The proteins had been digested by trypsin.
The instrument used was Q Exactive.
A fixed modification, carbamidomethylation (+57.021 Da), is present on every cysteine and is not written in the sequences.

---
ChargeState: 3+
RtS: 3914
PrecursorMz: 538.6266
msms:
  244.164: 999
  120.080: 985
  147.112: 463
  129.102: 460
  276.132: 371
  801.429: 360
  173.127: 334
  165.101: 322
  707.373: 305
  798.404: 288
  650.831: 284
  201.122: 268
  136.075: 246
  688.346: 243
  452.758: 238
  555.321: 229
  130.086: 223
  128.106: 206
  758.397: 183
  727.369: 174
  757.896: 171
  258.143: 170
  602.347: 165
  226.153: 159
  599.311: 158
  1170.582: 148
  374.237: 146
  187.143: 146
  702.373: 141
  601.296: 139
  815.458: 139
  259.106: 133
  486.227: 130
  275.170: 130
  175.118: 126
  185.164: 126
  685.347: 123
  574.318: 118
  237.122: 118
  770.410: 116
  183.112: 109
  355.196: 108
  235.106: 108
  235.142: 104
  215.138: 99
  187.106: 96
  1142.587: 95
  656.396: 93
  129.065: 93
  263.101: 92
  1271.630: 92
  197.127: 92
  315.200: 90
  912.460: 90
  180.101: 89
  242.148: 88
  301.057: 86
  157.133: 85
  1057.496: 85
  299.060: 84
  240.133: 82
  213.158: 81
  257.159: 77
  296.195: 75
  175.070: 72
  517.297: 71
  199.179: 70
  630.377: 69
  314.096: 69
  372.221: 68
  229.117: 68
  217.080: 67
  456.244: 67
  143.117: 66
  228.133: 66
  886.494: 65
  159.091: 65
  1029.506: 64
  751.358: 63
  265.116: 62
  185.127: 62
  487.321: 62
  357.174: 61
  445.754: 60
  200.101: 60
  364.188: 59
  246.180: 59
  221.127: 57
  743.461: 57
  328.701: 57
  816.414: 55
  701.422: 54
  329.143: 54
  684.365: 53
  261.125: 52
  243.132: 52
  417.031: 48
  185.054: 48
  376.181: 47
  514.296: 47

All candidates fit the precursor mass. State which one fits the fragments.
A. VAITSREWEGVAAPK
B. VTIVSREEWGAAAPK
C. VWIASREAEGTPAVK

Result: B, VTIVSREEWGAAAPK.

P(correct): 0.99
What each peak is: {"y1-H2O": 129.102, "y1-NH3": 130.086, "y1": 147.112, "imm(W)": 159.091, "a2": 173.127, "b2-H2O": 183.112, "int. GAA": 200.101, "b2": 201.122, "y2-H2O": 226.153, "int. AAP": 240.133, "y2": 244.164, "b3-H2O": 296.195, "y3": 315.200, "y6": 514.296, "y11++": 601.296, "y12++": 650.831, "y13++": 707.373, "y14++": 757.896, "y14++ 13C": 758.397}
Probable second peptide in the scan: EREAIQAIQAEVQK, charge 3, m/z 538.29; its peaks: y2 275.170, y3 374.237, b4 486.227, y5 574.318, b5 599.311, y6 702.373, b6 727.369, b7 798.404, y7 815.458, y8 886.494